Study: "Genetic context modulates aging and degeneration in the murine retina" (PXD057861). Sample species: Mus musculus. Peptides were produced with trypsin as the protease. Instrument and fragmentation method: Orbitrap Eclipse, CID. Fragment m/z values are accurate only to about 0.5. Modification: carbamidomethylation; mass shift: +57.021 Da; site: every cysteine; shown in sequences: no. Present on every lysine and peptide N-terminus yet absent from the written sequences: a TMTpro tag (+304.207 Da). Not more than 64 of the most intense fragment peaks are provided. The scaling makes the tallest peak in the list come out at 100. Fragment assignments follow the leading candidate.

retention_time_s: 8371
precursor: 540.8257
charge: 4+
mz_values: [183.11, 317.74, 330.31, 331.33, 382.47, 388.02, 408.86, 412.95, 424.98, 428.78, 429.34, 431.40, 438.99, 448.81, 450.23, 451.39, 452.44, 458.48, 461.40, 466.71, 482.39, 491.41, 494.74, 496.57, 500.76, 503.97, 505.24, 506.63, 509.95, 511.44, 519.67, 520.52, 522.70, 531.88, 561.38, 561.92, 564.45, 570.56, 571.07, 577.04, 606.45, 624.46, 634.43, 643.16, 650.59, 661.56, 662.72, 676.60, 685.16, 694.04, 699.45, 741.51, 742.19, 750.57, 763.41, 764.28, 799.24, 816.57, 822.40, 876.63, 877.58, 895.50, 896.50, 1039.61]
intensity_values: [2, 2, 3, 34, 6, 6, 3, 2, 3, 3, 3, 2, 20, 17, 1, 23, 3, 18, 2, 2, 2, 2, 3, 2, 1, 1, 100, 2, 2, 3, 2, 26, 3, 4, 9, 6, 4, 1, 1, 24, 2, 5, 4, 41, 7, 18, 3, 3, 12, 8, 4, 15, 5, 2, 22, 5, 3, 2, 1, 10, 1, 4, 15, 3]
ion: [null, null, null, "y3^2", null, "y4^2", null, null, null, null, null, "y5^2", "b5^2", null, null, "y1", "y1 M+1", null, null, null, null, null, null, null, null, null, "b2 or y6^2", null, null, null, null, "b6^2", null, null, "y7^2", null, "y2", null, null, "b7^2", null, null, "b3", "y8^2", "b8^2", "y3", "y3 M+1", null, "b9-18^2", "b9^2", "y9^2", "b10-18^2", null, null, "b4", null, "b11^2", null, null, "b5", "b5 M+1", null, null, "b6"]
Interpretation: SLEEIYLFSLPIK
Posterior probability: 99%
Mods: only the fixed ones
Elemental formula: C91[13C]14H168N16[15N]4O27
Calculated monoisotopic mass: 2159.2739 Da
Mass error: -0.1 ppm
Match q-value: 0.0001
Protein match: Small ribosomal subunit protein uS5 (Rps2, P25444)
Measured neutral mass: 2159.274 Da
Order not fixed by the main ion series: S1-E3